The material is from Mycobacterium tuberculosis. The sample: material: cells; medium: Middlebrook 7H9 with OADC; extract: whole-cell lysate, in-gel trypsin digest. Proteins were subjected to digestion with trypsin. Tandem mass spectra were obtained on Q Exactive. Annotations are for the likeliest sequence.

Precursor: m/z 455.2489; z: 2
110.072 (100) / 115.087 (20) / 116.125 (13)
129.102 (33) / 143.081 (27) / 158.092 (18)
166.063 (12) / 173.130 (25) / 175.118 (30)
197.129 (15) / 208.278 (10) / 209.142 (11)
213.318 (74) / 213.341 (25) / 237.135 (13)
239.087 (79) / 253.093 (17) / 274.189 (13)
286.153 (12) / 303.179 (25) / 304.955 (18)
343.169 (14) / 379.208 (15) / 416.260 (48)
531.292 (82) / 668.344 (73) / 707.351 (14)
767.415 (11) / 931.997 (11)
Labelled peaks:
175.118  y1 +R
303.179  y3 +AG
416.260  y4 +L
531.292  y5 +D
668.344  y6 +H
767.415  y7 +V
143.081  b2 +AA
379.208  b4 +VH
158.092  y1-NH3
286.153  y3-NH3
115.087  a2
237.135  internal VH
253.093  internal HD
110.072  imm(H)
Candidate: AAVHDLAGR [firm]
Chemical formula: C38H64N14O12; Monoisotopic mass: 908.4828 Da; Precursor error: +0.5 ppm; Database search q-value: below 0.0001; Measured neutral mass: 908.483 Da; Residues whose order the peaks leave open: A7-G8